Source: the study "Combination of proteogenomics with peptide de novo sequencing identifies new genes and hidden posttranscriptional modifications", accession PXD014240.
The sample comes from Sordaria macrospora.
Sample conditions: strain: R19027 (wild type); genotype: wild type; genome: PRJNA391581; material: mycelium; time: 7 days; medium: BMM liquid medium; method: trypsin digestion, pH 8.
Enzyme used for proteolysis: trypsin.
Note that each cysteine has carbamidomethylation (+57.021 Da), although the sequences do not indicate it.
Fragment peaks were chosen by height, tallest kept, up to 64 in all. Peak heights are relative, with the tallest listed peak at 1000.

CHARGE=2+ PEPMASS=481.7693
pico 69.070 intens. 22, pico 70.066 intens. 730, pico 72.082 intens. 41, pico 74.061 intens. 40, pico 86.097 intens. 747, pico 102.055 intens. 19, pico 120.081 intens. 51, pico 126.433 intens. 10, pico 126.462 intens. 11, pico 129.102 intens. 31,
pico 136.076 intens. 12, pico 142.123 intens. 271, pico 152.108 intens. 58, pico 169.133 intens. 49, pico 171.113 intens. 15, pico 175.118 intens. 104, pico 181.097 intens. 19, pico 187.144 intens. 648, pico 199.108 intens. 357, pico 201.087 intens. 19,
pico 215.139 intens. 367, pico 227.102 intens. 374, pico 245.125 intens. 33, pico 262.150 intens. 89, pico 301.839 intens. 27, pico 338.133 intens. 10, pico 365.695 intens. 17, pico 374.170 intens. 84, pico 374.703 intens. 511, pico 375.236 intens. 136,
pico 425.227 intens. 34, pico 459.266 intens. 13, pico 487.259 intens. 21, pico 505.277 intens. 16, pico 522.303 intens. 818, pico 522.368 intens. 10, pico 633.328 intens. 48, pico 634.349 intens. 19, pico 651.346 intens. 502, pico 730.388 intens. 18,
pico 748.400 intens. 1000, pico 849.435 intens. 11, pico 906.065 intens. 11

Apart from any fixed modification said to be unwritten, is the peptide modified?
No modification to report.

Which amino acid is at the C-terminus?
It is arginine (R).

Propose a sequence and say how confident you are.
ITPEFLSR
Conf.: confident, 99%

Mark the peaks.
70.066 [Imm-P], 74.061 [Imm-T], 86.097 [Imm-L/I], 102.055 [Imm-E], 120.081 [Imm-F], 171.113 [int(TP-CO)], 175.118 [y1+], 181.097 [int(TP-H2O)], 187.144 [a2+], 199.108 [int(TP)], 215.139 [b2+], 227.102 [int(PE)], 245.125 [y2-NH3+], 262.150 [y2+], 365.695 [y6-H2O++], 374.170 [int(PEF)], 374.703 [y6++], 375.236 [y3+], 425.227 [y7++], 505.277 [y4-NH3+], 522.303 [y4+], 633.328 [y5-H2O+], 651.346 [y5+], 730.388 [y6-H2O+], 748.400 [y6+]

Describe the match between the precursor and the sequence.
The computed m/z is 481.7689; the error is therefore +0.8 ppm.

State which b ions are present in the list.
b2.